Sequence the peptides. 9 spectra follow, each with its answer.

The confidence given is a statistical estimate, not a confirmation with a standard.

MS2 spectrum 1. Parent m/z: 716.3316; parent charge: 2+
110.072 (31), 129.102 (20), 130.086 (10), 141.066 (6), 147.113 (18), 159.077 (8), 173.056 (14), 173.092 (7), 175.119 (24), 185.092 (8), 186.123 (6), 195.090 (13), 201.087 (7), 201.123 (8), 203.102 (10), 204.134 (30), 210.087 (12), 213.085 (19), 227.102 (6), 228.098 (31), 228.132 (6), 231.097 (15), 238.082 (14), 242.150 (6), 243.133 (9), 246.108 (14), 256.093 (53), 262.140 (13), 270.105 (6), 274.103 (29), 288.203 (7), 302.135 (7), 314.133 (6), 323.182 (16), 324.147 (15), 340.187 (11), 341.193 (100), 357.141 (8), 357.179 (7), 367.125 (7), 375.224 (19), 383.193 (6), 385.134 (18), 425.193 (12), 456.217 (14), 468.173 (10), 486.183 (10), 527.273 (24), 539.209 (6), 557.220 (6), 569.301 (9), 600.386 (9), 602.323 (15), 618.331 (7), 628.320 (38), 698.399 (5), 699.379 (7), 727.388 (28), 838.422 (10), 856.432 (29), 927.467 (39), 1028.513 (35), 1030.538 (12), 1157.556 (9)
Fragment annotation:
- immonium H, 110.072
- y1-H2O, 129.102
- y1-NH3, 130.086
- internal GT-H2O, 141.066
- y1, 147.113
- internal GT, 159.077
- b2, 173.056
- internal TA, 173.092
- y2-H2O, 186.123
- internal AE, 201.087
- internal VT, 201.123
- internal TE-CO, 203.102
- y2, 204.134
- internal TE-H2O, 213.085
- internal TE, 231.097
- a3, 246.108
- b3-H2O, 256.093
- b3, 274.103
- internal ETA, 302.135
- y3-H2O, 323.182
- internal WH, 324.147
- y3, 341.193
- b4-H2O, 385.134
- internal TWH, 425.193
- b5-H2O, 486.183
- y4, 527.273
- b6-H2O, 557.220
- y5, 628.320
- y6, 727.388
- y7-H2O, 838.422
- y7, 856.432
- y8, 927.467
- y9, 1028.513
- y10, 1157.556
Best candidate: DGTETAEVTWHGK via the M+1 peak
Certainty: high

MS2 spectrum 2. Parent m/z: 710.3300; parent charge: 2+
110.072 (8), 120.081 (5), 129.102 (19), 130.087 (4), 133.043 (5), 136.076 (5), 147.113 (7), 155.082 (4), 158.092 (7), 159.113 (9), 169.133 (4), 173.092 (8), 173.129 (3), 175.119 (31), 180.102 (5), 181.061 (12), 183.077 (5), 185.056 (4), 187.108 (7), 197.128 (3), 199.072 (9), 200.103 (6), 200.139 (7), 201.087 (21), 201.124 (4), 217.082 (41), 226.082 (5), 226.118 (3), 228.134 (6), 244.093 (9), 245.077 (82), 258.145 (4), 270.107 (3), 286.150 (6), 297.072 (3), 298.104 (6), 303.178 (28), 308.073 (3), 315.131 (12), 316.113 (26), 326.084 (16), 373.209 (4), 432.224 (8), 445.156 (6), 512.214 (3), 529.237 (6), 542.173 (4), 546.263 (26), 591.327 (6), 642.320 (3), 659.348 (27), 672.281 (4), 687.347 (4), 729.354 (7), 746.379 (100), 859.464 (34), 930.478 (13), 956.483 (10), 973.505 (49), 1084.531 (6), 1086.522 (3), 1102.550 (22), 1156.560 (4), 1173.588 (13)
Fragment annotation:
- y1-NH3, 158.092
- internal EA-CO, 173.092
- internal LS-CO, 173.129
- y1, 175.119
- internal EA-H2O, 183.077
- internal NL-CO, 200.139
- internal EA, 201.087
- internal LS, 201.124
- a2, 217.082
- internal EN-H2O, 226.082
- internal NL, 228.134
- internal EN, 244.093
- b2, 245.077
- y2-NH3, 286.150
- b3-H2O, 298.104
- y2, 303.178
- internal AEN, 315.131
- b3, 316.113
- y3, 432.224
- b4, 445.156
- y4-NH3, 529.237
- b5-NH3, 542.173
- y4, 546.263
- y5-NH3, 642.320
- y5, 659.348
- b6, 672.281
- y6-NH3, 729.354
- y6, 746.379
- y7, 859.464
- y8-NH3, 956.483
- y8, 973.505
- y9-H2O, 1084.531
- y9, 1102.550
- y10-NH3, 1156.560
- y10, 1173.588
Best candidate: DEAENLSLNEQR via the M+2 peak
Certainty: fairly high

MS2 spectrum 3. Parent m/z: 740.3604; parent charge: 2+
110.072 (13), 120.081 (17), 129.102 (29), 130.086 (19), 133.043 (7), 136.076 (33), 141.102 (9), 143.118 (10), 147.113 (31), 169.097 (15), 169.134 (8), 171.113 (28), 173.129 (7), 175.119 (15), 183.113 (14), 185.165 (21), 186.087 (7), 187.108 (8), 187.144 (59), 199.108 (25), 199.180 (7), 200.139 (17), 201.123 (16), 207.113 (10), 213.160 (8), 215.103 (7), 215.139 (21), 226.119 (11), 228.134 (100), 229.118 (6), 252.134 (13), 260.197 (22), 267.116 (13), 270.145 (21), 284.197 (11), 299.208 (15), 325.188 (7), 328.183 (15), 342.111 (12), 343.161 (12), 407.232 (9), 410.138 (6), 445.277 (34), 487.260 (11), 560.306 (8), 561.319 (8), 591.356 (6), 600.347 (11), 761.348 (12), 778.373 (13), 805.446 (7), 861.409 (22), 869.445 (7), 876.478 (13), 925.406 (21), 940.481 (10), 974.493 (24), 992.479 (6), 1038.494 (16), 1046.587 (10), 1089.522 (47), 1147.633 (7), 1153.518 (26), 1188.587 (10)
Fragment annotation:
- y1-H2O, 129.102
- y1-NH3, 130.086
- y1, 147.113
- a3, 200.139
- b3, 228.134
- y2, 260.197
- y4, 445.277
- y5, 560.306
- y6-NH3, 761.348
- y6, 778.373
- y7-CH4SO, 861.409
- y7, 925.406
- y8-CH4SO, 974.493
- y8, 1038.494
- y9-CH4SO, 1089.522
- y9, 1153.518
- y10-CH4SO, 1188.587
Best candidate: GGLVDLM[+15.9949]W[+31.9898]DGQLK
Certainty: fairly high

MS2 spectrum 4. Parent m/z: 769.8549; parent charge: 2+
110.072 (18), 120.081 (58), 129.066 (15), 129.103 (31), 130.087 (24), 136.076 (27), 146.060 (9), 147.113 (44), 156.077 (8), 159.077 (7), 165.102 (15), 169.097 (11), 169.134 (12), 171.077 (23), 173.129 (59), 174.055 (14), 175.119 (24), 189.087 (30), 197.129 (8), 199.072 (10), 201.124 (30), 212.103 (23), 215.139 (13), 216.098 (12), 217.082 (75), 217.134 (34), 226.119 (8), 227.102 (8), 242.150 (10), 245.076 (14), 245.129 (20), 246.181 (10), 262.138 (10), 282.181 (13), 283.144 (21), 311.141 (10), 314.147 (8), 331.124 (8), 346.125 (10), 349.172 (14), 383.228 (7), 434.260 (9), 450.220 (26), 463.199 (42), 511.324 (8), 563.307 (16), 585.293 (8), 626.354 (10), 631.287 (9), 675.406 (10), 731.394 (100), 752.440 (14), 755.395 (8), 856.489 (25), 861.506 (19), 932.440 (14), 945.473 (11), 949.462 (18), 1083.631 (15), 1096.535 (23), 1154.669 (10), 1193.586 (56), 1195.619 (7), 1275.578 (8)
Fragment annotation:
- immonium F, 120.081
- y1-H2O, 129.103
- y1-NH3, 130.087
- y1, 147.113
- internal PA, 169.097
- a2, 189.087
- internal LT-H2O, 197.129
- b2-H2O, 199.072
- internal LT, 215.139
- b2, 217.082
- internal PF-CO, 217.134
- internal EP, 227.102
- internal DE, 245.076
- internal PF, 245.129
- y2, 262.138
- internal PAL, 282.181
- b3, 346.125
- y3, 349.172
- internal PALT, 383.228
- y4, 450.220
- internal PFW[+31.9898], 463.199
- y5, 563.307
- internal PALTSD, 585.293
- internal PFW[+31.9898]PA, 631.287
- y7, 731.394
- y8-NH3, 932.440
- y8, 949.462
- y9, 1096.535
- y10, 1193.586
Best candidate: TDEPFW[+31.9898]PALTSDK
Certainty: fairly high

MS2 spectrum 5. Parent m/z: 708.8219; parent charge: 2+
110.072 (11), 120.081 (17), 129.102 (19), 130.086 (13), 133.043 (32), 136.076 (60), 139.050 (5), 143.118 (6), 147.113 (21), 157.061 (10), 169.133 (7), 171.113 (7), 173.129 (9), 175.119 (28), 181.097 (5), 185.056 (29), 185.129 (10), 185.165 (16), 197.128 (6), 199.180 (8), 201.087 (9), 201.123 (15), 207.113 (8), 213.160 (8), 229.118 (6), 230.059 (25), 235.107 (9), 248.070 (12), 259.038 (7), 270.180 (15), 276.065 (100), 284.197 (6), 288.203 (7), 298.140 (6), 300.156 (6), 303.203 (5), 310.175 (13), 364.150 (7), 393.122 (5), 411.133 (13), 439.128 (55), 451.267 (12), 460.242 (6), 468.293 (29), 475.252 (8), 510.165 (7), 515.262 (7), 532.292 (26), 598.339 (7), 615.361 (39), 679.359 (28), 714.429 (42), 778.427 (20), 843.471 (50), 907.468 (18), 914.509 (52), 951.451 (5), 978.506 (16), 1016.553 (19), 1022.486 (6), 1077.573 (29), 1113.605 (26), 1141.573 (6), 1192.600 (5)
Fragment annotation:
- immonium F, 120.081
- a1, 133.043
- immonium Y, 136.076
- y1, 175.119
- internal AE, 201.087
- internal EV-CO, 201.123
- internal YA-CO, 207.113
- internal EV, 229.118
- internal YA, 235.107
- a2, 248.070
- b2, 276.065
- y2, 288.203
- internal AEV, 300.156
- internal YAE, 364.150
- a3, 411.133
- b3, 439.128
- y4-CH4SO, 468.293
- b4, 510.165
- y4-NH3, 515.262
- y4, 532.292
- y5-CH4SO, 615.361
- y5, 679.359
- y6-CH4SO, 714.429
- y6, 778.427
- y7-CH4SO, 843.471
- y7, 907.468
- y8-CH4SO, 914.509
- y8, 978.506
- y9-CH4SO, 1077.573
- y9, 1141.573
- y10-CH4SO, 1192.600
Best candidate: C[+57.0215]DYAEVFPM[+15.9949]LR
Certainty: fairly high
Alternatives: C[+57.0215]DYAEVFP[+15.9949]MLR, very low
The site of the modification is ambiguous.

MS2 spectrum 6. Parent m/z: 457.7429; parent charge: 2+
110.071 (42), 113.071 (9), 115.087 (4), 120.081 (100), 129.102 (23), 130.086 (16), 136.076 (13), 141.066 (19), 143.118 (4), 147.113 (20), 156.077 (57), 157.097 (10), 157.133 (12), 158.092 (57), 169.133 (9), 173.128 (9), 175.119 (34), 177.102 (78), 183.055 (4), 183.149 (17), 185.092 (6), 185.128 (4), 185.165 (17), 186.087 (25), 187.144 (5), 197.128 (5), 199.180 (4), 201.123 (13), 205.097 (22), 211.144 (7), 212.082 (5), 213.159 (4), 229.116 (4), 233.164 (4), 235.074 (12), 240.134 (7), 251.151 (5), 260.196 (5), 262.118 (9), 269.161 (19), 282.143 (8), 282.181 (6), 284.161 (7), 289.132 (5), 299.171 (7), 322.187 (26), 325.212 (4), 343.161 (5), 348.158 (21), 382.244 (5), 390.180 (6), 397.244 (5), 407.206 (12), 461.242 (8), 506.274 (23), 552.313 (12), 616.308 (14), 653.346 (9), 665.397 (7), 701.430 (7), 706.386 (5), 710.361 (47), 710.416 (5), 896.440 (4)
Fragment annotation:
- immonium H, 110.071
- y1, 156.077
- a2, 158.092
- b2, 186.087
- y2-H2O, 251.151
- y2, 269.161
- b3-NH3, 282.143
- b3, 299.171
- internal LSM[+15.9949], 348.158
- y3, 382.244
- internal LSM[+15.9949]L, 461.242
- y5-CH4SO, 552.313
- y5, 616.308
- y6-CH4SO, 665.397
Best candidate: NALSM[+15.9949]LLH
Certainty: high

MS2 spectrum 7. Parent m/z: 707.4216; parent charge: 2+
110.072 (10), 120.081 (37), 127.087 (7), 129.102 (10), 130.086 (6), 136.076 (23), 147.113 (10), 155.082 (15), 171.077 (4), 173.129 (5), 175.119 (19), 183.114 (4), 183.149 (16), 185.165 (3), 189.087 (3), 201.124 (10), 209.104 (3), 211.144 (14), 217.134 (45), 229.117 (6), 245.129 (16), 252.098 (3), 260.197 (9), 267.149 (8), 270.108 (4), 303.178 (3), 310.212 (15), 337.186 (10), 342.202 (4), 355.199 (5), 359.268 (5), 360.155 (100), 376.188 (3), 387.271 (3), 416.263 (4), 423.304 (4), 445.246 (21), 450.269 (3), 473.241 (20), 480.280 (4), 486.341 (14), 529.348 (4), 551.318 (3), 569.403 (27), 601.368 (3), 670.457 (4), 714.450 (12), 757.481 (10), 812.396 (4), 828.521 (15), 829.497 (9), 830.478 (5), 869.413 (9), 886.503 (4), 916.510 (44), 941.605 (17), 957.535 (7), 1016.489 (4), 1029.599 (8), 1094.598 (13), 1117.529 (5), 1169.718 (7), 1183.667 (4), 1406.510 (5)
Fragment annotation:
- immonium F, 120.081
- y1-H2O, 129.102
- y1-NH3, 130.086
- y1, 147.113
- internal ST-H2O, 171.077
- internal PL-CO, 183.149
- internal ST, 189.087
- internal DI-CO, 201.124
- internal PL, 211.144
- a2, 217.134
- internal DI, 229.117
- b2, 245.129
- y2, 260.197
- internal PLV, 310.212
- internal DII, 342.202
- y3, 359.268
- b3, 360.155
- internal FDI, 376.188
- a4, 445.246
- b4, 473.241
- y5, 569.403
- y6, 670.457
- y7, 757.481
- y8, 828.521
- y9, 941.605
- y11, 1169.718
Best candidate: PFDIIASTPLVLK
Certainty: high

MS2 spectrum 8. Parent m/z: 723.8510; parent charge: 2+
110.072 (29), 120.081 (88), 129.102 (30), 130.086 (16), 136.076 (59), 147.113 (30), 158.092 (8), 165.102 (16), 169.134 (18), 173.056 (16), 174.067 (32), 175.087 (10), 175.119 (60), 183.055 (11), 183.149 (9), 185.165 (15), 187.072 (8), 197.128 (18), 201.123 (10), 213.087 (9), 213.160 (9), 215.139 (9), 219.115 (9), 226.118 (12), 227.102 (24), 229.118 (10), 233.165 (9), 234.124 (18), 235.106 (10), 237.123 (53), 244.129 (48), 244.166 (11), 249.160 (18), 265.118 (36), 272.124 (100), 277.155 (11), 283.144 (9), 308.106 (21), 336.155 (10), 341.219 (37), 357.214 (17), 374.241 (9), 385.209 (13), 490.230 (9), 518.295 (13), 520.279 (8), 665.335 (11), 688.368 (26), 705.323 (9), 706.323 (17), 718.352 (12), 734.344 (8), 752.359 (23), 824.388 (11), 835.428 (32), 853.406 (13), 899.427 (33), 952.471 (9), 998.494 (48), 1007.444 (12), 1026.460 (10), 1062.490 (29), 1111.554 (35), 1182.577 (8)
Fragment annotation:
- immonium F, 120.081
- y1-H2O, 129.102
- y1-NH3, 130.086
- immonium Y, 136.076
- y1, 147.113
- b2, 173.056
- a3, 244.129
- b3, 272.124
- y3-NH3, 357.214
- y3, 374.241
- b4, 385.209
- y5, 518.295
- y6, 665.335
- y7-CH4SO, 688.368
- y7-H2O, 734.344
- y7, 752.359
- y8-CH4SO, 835.428
- y8, 899.427
- y9-CH4SO, 998.494
- y9, 1062.490
Best candidate: N[+0.9840]GVIYFSM[+15.9949]GSNLK
Certainty: high

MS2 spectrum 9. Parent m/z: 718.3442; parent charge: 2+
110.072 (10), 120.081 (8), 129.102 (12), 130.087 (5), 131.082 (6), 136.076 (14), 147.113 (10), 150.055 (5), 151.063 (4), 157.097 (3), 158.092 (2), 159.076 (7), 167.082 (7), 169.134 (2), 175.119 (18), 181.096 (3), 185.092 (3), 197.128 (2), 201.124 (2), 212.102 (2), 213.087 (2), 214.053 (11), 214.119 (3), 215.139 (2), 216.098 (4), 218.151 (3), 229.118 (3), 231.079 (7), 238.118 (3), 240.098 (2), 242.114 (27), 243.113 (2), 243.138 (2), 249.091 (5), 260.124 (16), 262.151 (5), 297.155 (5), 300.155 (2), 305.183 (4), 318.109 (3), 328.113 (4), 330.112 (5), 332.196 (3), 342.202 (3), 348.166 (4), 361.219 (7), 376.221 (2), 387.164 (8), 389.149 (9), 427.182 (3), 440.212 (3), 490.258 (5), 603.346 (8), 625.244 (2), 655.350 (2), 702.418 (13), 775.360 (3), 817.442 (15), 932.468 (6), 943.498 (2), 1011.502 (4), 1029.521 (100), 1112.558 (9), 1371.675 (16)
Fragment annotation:
- a2, 131.082
- y1-NH3, 158.092
- b2, 159.076
- y1, 175.119
- internal PD-CO, 185.092
- internal EV-CO, 201.124
- internal PD, 213.087
- internal EV, 229.118
- internal TM[+15.9949]-H2O, 231.079
- b3-H2O, 242.114
- internal TM[+15.9949], 249.091
- b3, 260.124
- y2, 262.151
- internal PDD, 328.113
- internal VLE, 342.202
- y3, 361.219
- b4-H2O, 389.149
- internal PDDV, 427.182
- b5-CH4SO, 440.212
- y4, 490.258
- y5, 603.346
- y6, 702.418
- y7, 817.442
- y8, 932.468
- y9-H2O, 1011.502
- y9, 1029.521
- y10-CH4SO, 1112.558
Best candidate: SATM[+15.9949]PDDVLEVSR
Certainty: fairly high

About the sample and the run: Species in the dataset: Spodoptera frugiperda and Trichoplusia ni. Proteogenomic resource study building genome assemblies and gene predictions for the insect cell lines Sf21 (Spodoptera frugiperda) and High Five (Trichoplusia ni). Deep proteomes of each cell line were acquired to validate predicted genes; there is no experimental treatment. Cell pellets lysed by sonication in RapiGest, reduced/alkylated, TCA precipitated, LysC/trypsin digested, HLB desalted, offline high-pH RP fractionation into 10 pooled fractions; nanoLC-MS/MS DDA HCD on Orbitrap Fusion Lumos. The protein sample was treated with trypsin for digestion. The software merged each recognised isotope cluster into one peak at charge 1.